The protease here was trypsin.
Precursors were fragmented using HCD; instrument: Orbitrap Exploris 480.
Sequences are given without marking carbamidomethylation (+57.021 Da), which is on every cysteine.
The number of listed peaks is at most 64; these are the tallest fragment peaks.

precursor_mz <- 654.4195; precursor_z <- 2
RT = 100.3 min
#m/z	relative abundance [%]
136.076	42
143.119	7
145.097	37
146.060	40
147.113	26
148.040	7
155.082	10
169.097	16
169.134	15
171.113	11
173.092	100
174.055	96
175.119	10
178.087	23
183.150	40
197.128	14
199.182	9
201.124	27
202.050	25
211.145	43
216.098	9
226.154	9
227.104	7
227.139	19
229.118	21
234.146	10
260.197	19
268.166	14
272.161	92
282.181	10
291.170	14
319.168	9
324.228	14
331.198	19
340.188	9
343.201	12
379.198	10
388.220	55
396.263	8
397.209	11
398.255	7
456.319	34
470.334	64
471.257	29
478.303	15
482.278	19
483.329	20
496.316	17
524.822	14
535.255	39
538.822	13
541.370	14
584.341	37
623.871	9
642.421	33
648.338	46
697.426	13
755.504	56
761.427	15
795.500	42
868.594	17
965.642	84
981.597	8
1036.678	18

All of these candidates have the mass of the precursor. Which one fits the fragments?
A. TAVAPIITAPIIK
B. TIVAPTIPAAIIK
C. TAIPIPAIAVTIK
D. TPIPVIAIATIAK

A = TAVAPIITAPIIK. Matched fragment ions of the b and y series: 13 for A, 2 for B, 4 for C and 1 for D.

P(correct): 0.99
Explained peaks:
145.10  a2
147.11  y1
155.08  b2-H2O
173.09  b2
260.20  y2
268.17  internal-VAP
272.16  b3
282.18  internal-API
324.23  internal-PII
343.20  b4
470.33  y4
483.33  y9^2
496.32  internal-PIITA
541.37  y5
642.42  y6
755.50  y7
868.59  y8
965.64  y9
1036.68  y10